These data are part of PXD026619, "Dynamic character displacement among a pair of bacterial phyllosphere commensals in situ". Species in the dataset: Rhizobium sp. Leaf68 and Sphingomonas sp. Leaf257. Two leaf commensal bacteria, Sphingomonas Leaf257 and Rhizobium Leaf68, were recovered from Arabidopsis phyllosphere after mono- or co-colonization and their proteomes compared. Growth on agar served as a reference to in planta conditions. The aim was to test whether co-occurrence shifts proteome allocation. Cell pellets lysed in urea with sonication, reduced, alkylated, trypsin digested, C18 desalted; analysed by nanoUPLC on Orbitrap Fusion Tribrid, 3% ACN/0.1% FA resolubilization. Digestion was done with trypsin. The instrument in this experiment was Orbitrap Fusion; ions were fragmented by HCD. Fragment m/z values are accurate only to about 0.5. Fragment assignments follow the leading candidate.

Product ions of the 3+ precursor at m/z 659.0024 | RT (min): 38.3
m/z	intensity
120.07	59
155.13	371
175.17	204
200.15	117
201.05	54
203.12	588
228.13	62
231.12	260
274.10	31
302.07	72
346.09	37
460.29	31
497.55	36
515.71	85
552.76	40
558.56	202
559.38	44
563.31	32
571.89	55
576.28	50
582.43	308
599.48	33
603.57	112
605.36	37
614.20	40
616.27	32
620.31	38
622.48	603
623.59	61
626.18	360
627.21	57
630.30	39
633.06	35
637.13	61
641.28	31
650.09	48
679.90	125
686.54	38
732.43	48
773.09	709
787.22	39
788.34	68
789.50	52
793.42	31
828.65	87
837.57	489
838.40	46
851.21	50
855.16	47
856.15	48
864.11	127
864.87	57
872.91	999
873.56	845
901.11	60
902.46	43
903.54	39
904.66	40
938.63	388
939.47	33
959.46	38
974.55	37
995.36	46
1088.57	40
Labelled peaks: 175.17 -> y1+ +R, 603.57 -> y5+, 959.46 -> y8+ +QVE, 558.56 -> y9++ +R, 679.90 -> y11++ +DK, 773.09 -> y13++ +GE, 515.71 -> y13+++, 837.57 -> y14++ +E, 872.91 -> y15++ +A, 582.43 -> y15+++, 938.63 -> y16++ +M, 626.18 -> y16+++, 231.12 -> b2+ +VM, 901.11 -> b16++, 828.65 -> y14-H2O++, 864.11 -> y15-H2O++, 203.12 -> a2+, 274.10 -> a3+, 622.48 -> y10++ or b11++
Call: VMAEGEDKRQVETLVDR
P(correct): 99%
Not ruled out: none
PTMs: none; Calculated monoisotopic mass: 1973.9840 Da; Precursor error: +0.7 ppm; Bonds covered: 9 of 16; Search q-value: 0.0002; Order not fixed by the main ion series: G5-E6, D7-K8, Q10-E12, T13-D16